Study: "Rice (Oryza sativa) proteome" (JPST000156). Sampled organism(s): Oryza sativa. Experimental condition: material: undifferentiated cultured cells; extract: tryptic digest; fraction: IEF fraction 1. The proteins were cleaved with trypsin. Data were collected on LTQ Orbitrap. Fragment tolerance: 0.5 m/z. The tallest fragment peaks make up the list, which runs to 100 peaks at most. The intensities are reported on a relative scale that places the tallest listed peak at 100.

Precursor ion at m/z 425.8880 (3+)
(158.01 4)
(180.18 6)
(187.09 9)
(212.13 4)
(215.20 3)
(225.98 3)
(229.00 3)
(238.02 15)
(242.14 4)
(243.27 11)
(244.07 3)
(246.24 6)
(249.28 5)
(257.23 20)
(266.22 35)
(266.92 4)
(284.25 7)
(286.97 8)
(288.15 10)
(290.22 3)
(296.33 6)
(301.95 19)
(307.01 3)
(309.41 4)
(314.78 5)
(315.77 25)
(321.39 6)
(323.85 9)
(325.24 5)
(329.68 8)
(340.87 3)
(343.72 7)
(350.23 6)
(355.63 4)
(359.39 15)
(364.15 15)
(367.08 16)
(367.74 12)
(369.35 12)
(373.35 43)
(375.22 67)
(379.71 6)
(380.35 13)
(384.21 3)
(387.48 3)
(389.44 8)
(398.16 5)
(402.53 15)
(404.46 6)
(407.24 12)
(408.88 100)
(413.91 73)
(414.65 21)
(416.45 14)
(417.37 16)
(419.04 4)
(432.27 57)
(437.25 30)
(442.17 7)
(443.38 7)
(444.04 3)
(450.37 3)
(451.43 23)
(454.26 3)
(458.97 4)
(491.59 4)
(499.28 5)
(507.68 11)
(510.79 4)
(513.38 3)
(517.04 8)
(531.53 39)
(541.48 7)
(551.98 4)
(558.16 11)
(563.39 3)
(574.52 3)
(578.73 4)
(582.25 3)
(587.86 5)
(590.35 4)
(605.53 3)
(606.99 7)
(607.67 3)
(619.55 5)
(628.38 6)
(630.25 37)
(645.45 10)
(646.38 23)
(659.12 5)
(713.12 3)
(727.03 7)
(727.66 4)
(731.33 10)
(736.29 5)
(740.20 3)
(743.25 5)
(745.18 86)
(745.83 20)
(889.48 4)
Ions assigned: 288.15 = y2 +IR, 375.22 = y3 +S, 432.27 = y4 +G, 531.53 = y5 +V, 266.22 = y5 2+, 646.38 = y6 +D, 323.85 = y6 2+, 380.35 = y7 2+ +I, 630.25 = b6, 315.77 = b6 2+, 745.18 = b7 +D, 373.35 = b7 2+, 451.43 = b9 2+ +VG, 364.15 = b7-H2O 2+, 413.91 = b8-H2O 2+
Peptide call: TGKDDIDVGSIR [99%]
Formula: C52H90N16O21
Calculated monoisotopic mass: 1274.6466 Da
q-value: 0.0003
Order not shown by the fragments: T1-D5, I11-R12